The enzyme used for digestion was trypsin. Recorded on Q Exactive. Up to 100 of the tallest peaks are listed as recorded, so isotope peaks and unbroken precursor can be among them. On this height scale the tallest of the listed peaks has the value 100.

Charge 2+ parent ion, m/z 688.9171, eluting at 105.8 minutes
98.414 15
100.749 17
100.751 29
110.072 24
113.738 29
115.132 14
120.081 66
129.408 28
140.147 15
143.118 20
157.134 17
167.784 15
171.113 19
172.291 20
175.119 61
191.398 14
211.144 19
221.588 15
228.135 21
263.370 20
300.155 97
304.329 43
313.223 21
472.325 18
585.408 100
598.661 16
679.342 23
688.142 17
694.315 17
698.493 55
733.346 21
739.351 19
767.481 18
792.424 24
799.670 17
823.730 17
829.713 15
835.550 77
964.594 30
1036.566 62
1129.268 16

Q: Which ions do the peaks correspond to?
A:
- 175.119: y1
- 472.325: y4
- 585.408: y5
- 698.493: y6
- 835.550: y7
- 964.594: y8
- 300.155: b3
- 679.342: b6
- 792.424: b7
- 157.134: a2
- 110.072: immonium H

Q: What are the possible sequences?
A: IADLEHILALLR
Estimated probability: 99%

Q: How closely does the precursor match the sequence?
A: The m/z should be 688.9166 in theory, so the error is +0.7 ppm.